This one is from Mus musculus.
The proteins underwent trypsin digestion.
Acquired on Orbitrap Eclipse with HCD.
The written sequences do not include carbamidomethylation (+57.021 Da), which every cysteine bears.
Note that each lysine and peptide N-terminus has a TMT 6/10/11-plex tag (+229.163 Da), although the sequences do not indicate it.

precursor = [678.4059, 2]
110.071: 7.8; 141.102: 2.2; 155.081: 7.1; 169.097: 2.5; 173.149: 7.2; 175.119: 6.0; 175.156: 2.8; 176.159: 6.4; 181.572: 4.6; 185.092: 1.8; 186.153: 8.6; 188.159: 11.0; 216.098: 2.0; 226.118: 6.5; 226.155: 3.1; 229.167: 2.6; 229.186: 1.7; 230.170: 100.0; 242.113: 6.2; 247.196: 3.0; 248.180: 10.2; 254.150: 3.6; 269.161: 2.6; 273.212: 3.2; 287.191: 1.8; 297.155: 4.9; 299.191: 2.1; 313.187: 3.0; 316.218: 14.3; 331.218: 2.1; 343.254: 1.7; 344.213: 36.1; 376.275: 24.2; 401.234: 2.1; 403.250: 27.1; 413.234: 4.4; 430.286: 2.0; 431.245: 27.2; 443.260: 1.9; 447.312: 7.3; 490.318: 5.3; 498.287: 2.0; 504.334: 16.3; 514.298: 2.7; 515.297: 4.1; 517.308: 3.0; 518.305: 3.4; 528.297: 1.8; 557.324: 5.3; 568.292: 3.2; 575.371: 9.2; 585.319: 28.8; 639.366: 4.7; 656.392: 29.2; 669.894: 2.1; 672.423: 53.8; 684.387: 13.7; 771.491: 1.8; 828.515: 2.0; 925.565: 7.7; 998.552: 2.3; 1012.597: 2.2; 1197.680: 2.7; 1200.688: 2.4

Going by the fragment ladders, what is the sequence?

The 2+ precursor at m/z 678.4059 corresponds to a neutral mass of 1354.797 Da.

Reading from the C-terminal end, the y series starts at water plus a proton (19.018):
y1 376.275: +357.257 = K(+229.16)
y2 447.312: +71.037 = A
y3 504.334: +57.022 = G
y4 575.371: +71.037 = A
y5 672.423: +97.052 = P
y6 771.491: +99.068 = V
y7 828.515: +57.024 = G
y8 925.565: +97.050 = P
y9 1012.597: +87.032 = S
MH+ - last y ion: 343.21 = N with the terminal +229.16

b series from the N-terminal end, starting value H+ (1.007):
b1 344.213: +343.206 = N with the terminal +229.16
b2 431.245: +87.032 = S
b3 528.297: +97.052 = P
b4 585.319: +57.022 = G
b5 684.387: +99.068 = V

The peptide in the match is NSPGVPAGAK, at 1354.797 Da by calculation.

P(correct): 99%
Interpreted peaks: y(1) at 376.28, y(2) at 447.31, y(3) at 504.33, y(4) at 575.37, y(5) at 672.42, y(6) at 771.49, y(7) at 828.52, y(8) at 925.57, y(9) at 1012.60, b(1) at 344.21, b(2) at 431.25, b(3) at 528.30, b(4) at 585.32, b(5) at 684.39, y(2)-NH3 at 430.29, y(9)-NH3++ at 498.29, b(2)-H2O at 413.23, b(4)-NH3 at 568.29, a(1) at 316.22, a(2) at 403.25, a(4) at 557.32, a(5) at 656.39, p-NH3++ at 669.89, PA-CO internal at 141.10, PG internal at 155.08, PA internal at 169.10, SP internal at 185.09, PAG internal at 226.12, SPG internal at 242.11, PGV internal at 254.15, PAGA internal at 297.16, tag ion at 230.17